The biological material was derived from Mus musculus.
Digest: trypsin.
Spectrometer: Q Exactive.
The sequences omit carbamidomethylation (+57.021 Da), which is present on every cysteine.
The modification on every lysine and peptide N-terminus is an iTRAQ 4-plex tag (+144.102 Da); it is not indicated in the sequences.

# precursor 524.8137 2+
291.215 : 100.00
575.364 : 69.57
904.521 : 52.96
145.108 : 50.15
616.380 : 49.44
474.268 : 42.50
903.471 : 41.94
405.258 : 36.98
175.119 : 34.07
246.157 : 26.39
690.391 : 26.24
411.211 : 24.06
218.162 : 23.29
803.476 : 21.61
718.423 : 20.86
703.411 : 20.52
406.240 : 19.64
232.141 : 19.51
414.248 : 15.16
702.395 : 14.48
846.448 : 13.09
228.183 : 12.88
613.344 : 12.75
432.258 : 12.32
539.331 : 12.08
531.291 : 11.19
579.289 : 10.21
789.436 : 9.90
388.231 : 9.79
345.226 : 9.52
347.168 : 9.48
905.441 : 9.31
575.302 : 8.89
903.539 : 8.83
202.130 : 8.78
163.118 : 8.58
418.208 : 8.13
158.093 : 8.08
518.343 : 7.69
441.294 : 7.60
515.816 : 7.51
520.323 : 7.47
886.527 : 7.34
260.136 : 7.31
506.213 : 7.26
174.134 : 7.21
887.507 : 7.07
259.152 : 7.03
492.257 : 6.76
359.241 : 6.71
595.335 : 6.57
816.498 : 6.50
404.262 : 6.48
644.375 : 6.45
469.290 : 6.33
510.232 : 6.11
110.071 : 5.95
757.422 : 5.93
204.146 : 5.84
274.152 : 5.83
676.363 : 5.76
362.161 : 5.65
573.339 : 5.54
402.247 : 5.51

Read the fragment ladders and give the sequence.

Precursor m/z 524.8137, charge 2+, neutral mass 1047.613 Da.

y series, read from the C-terminus, beginning at water plus a proton (19.018):
y1 291.215: +272.197 = K(+144.10)
y2 405.258: +114.043 = N
y3 518.343: +113.085 = L/I
y4 575.364: +57.021 = G
y5 690.391: +115.027 = D
y6 803.476: +113.085 = L/I
Remainder from the last y ion to MH+: 245.14 = T with the terminal +144.10

b ions: N-terminus first, starting mass one proton (1.007):
b1 246.157: +245.150 = T with the terminal +144.10
b2 359.241: +113.084 = L/I
b3 474.268: +115.027 = D
b4 531.291: +57.023 = G
b5 644.375: +113.084 = L/I
From the last b ion to the whole peptide (MH+ - H2O): 386.23 = a gap that may be K(+144.10) + N (this step gives no order)

Matched peptide: TLDGLNK. Calculated mass: 1047.617 Da. Caveat: nothing in these steps tells L from I.

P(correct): 99%
Interpreted peaks: intact tag (145.108); a1 (218.162); b1 (246.157); y1 (291.215); b2 (359.241); y2-NH3 (388.231); y2 (405.258); b3 (474.268); p-H2O++ (515.816); y3 (518.343); b4 (531.291); y4 (575.364); a5 (616.380); b5 (644.375); y5 (690.391); y6 (803.476)